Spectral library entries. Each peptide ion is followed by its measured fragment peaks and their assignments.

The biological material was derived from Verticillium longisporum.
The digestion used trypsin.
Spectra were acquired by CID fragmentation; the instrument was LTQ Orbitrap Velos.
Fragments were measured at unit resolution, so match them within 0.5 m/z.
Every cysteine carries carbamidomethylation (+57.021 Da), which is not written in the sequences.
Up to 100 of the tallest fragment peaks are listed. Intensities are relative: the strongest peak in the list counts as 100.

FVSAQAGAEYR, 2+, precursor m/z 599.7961
175.2 / 1
219.1 / 14 [a2]
247.0 / 12 [b2]
273.2 / 1
289.0 / 2
334.1 / 5 [b3]
338.2 / 31 [y2]
340.0 / 2
358.2 / 2
359.2 / 2
387.0 / 5
389.0 / 1
397.6 / 1
404.7 / 2
405.5 / 1
416.1 / 1
429.3 / 2
434.0 / 2
458.1 / 2
467.3 / 16 [y3]
468.2 / 5 [y3 13C]
474.4 / 1
476.9 / 7 [y9^2+]
485.1 / 2
486.1 / 1
487.1 / 4
498.4 / 1
505.1 / 3
506.5 / 1
514.7 / 1
515.3 / 3 [b5-H2O]
516.2 / 3
531.3 / 1
533.3 / 14 [b5]
538.3 / 8 [y4]
541.9 / 1
555.3 / 1
559.4 / 1
564.0 / 2
569.1 / 1
571.5 / 2
576.2 / 2
577.4 / 4 [y5-H2O]
578.4 / 6 [y5-NH3]
581.2 / 7
582.2 / 11
583.2 / 1
586.4 / 6 [b6-H2O]
587.4 / 12 [b6-NH3]
588.4 / 3 [b6-NH3 13C]
590.7 / 41 [prec-H2O^2+]
591.5 / 1
614.0 / 1
643.6 / 2
653.7 / 2
654.4 / 2
661.3 / 1
666.4 / 39 [y6]
689.4 / 1
698.3 / 1
711.5 / 1
714.4 / 2
715.4 / 2
732.2 / 7
735.5 / 1
743.7 / 1
746.1 / 1
777.3 / 3 [y7-NH3]
778.3 / 1 [y7-NH3 13C]
793.9 / 3
794.6 / 22 [y7]
795.8 / 2
816.1 / 1
830.6 / 1
855.6 / 1
861.4 / 9 [b9]
865.4 / 14 [y8]
934.6 / 2 [y9-H2O]
935.4 / 3 [y9-NH3]
952.6 / 100 [y9]
1006.7 / 1
1024.3 / 3 [b10]
Certainty: confident

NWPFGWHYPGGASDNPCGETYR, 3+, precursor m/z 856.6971
270.2 / 1
284.2 / 1
301.3 / 1
317.4 / 1
350.1 / 1
398.4 / 1
442.0 / 4 [y7^2+]
540.5 / 1
568.4 / 4 [y4]
569.3 / 1 [y4 13C]
585.3 / 2 [b5-NH3]
599.4 / 2
625.6 / 2
631.0 / 1
635.4 / 2
648.5 / 1
658.4 / 1
662.5 / 2
665.3 / 1
701.4 / 1
724.4 / 2
740.9 / 7 [y14^2+]
741.7 / 1
751.2 / 7
756.9 / 14 [y20^3+]
763.8 / 1
768.4 / 2
773.9 / 3
782.0 / 1
783.4 / 1
788.3 / 4 [b6]
789.9 / 1
795.4 / 1
796.3 / 1
798.9 / 1
811.0 / 2
812.5 / 3
813.2 / 6
816.9 / 2
820.5 / 2
822.8 / 2
824.0 / 3
825.1 / 2
826.4 / 1
828.5 / 2
829.5 / 3
830.8 / 1
834.9 / 2 [b15-H2O^2+]
836.3 / 3
838.0 / 2
839.5 / 8
842.7 / 1
843.7 / 3
845.4 / 10
848.0 / 1
875.1 / 2
882.5 / 9 [y7]
883.5 / 1 [y7 13C]
903.2 / 2
916.5 / 1
984.0 / 5 [y17^2+]
984.8 / 1
992.4 / 1
999.4 / 1
1003.7 / 2
1013.1 / 1
1028.6 / 1
1032.5 / 1
1033.4 / 1
1049.0 / 1
1056.5 / 2 [b19-H2O^2+]
1065.6 / 2
1086.0 / 3 [y19^2+]
1089.5 / 3
1091.1 / 3
1098.5 / 1
1111.6 / 2 [y9]
1116.0 / 4 [b20^2+]
1124.3 / 2
1126.0 / 6
1134.7 / 100 [y20^2+]
1135.7 / 7
1160.2 / 2
1171.2 / 2
1187.9 / 1
1192.5 / 2
1199.7 / 2
1212.1 / 1
1228.2 / 3
1251.3 / 1
1299.6 / 1
1313.5 / 1
1323.8 / 1
1383.6 / 1
1457.7 / 2
1480.6 / 2
1780.8 / 2
Certainty: confident

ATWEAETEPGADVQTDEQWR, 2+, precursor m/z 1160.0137
489.1 / 2
559.4 / 1
599.3 / 1
618.4 / 4 [y4]
670.5 / 1
688.2 / 3 [b6]
700.4 / 2
733.4 / 2 [y5]
753.3 / 2
771.3 / 6 [b7-H2O]
772.3 / 1 [b7-H2O 13C]
789.3 / 3 [b7]
834.6 / 7 [y6]
835.4 / 2 [y6 13C]
882.2 / 8
883.3 / 2
899.8 / 2
900.4 / 26 [b8-H2O]
901.4 / 4 [b8-H2O 13C]
916.4 / 1
917.6 / 2
918.3 / 15 [b8]
919.3 / 3 [b8 13C]
944.8 / 1
962.4 / 8 [y7]
963.5 / 2 [y7 13C]
981.1 / 1
1051.5 / 1
1061.5 / 5 [y8]
1073.9 / 3 [y18^2+]
1125.0 / 2
1141.4 / 1
1142.3 / 7
1143.5 / 5 [b11]
1144.5 / 2 [b11 13C]
1176.5 / 2 [y9]
1247.5 / 2 [y10]
1304.7 / 2 [y11]
1339.6 / 2 [b13-H2O]
1357.6 / 6 [b13]
1383.6 / 3 [y12-H2O]
1384.7 / 1 [y12-H2O 13C]
1401.7 / 100 [y12]
1402.7 / 29 [y12 13C]
1467.6 / 1 [b14-H2O]
1485.6 / 3 [b14]
1512.7 / 2 [y13-H2O]
1530.6 / 8 [y13]
1531.7 / 4 [y13 13C]
1586.5 / 2
1631.7 / 5 [y14]
1632.9 / 3 [y14 13C]
1701.5 / 2
1760.7 / 2 [y15]
1830.7 / 2
1831.7 / 2
1832.9 / 1
Certainty: confident

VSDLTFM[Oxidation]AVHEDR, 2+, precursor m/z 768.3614
290.4 / 4
302.0 / 2
312.3 / 2
316.3 / 2
387.3 / 6 [a4]
401.3 / 2 [y3-H2O]
402.1 / 2
412.0 / 2
414.3 / 2
419.3 / 14 [y3]
420.4 / 2 [y3 13C]
498.1 / 2
508.5 / 3
511.3 / 2
522.4 / 2
528.3 / 3
532.3 / 2
539.3 / 3 [y4-NH3]
552.4 / 2
556.2 / 44 [y4]
557.3 / 12 [y4 13C]
561.6 / 10 [y9^2+]
572.8 / 3
580.4 / 4
586.2 / 6
594.7 / 5
606.0 / 2
609.1 / 4
618.1 / 19 [y10^2+]
620.2 / 2
634.7 / 3
636.1 / 2
638.7 / 2
644.2 / 2
651.8 / 2
655.3 / 8 [y5]
656.5 / 2 [y5 13C]
661.4 / 4
666.4 / 3
668.3 / 2
675.3 / 14 [y11^2+]
676.0 / 6
679.4 / 2
686.4 / 2
687.2 / 2
692.0 / 4
693.9 / 3
710.2 / 7
715.1 / 2
719.2 / 10 [y12^2+]
724.0 / 2
726.5 / 21 [y6]
727.6 / 13 [y6 13C]
728.4 / 3
729.2 / 3
732.7 / 2
736.6 / 100
737.6 / 3
738.6 / 2
741.2 / 3
746.4 / 2
748.8 / 4
749.6 / 10
750.4 / 18
755.5 / 7
758.7 / 3
759.7 / 37 [prec-H2O^2+]
793.4 / 2
809.0 / 3
810.0 / 4
810.7 / 2
838.8 / 2
848.8 / 4
849.5 / 3
863.2 / 3
873.3 / 13 [y7]
874.3 / 4 [y7 13C]
881.3 / 7
914.1 / 2
916.6 / 2
956.5 / 5
962.5 / 5 [b9-H2O]
970.6 / 4
980.3 / 2
981.2 / 5
1020.5 / 18 [y8]
1021.6 / 9 [y8 13C]
1050.2 / 2
1054.1 / 2
1058.5 / 2
1117.4 / 7
1118.2 / 4
1121.6 / 24 [y9]
1122.6 / 5 [y9 13C]
1182.4 / 4
1246.6 / 14 [b11]
1247.7 / 4 [b11 13C]
1268.9 / 2
1361.7 / 7 [b12]
1362.7 / 5 [b12 13C]
Certainty: confident

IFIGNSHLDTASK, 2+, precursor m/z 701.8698
233.2 / 2 [a2]
234.2 / 3 [y2]
261.2 / 11 [b2]
305.4 / 3
361.4 / 6
362.4 / 3
388.5 / 2
406.2 / 18 [y4]
407.4 / 2 [y4 13C]
430.3 / 2
431.4 / 2
432.2 / 2
486.5 / 2
497.4 / 2
503.7 / 2
515.3 / 10 [y10^2+]
516.0 / 3
521.4 / 11 [y5]
545.7 / 2
555.5 / 2
556.9 / 2
562.9 / 12 [y11-H2O^2+]
563.6 / 7
572.0 / 100 [y11^2+]
573.0 / 5
586.5 / 2
588.0 / 2
593.4 / 1
596.4 / 2
601.5 / 2
615.3 / 2
616.5 / 2
619.6 / 2
622.2 / 2
627.3 / 2
632.4 / 2
634.5 / 8 [y6]
635.6 / 2 [y6 13C]
636.8 / 2
637.8 / 1
640.3 / 2
641.5 / 2
642.3 / 2
643.0 / 2
644.6 / 2
645.6 / 24 [y12^2+]
650.9 / 3
656.3 / 3
657.6 / 2
658.4 / 2
663.8 / 3
665.3 / 2
673.8 / 3
675.8 / 2
679.3 / 3
680.1 / 2
683.7 / 9
684.5 / 22
685.4 / 5
686.3 / 2
690.1 / 3
691.6 / 2
693.2 / 69 [prec-H2O^2+]
694.0 / 10
737.3 / 3
750.8 / 2
753.4 / 3 [y7-H2O]
760.7 / 2
768.4 / 3
769.5 / 4 [b7]
770.2 / 2
771.5 / 12 [y7]
792.3 / 2
830.3 / 2
855.8 / 2
858.4 / 13 [y8]
859.5 / 2 [y8 13C]
865.4 / 3 [b8-NH3]
882.5 / 8 [b8]
883.2 / 2
954.6 / 2
972.4 / 12 [y9]
973.5 / 2 [y9 13C]
979.4 / 2
980.5 / 3 [b9-NH3]
997.4 / 22
998.5 / 9
1011.7 / 2
1012.6 / 4
1029.5 / 45 [y10]
1030.5 / 12 [y10 13C]
1098.5 / 4 [b10]
1124.5 / 2
1142.5 / 22 [y11]
1143.5 / 10 [y11 13C]
1169.6 / 5 [b11]
1170.6 / 5 [b11 13C]
1238.5 / 2
1256.3 / 3
1257.3 / 3
Certainty: confident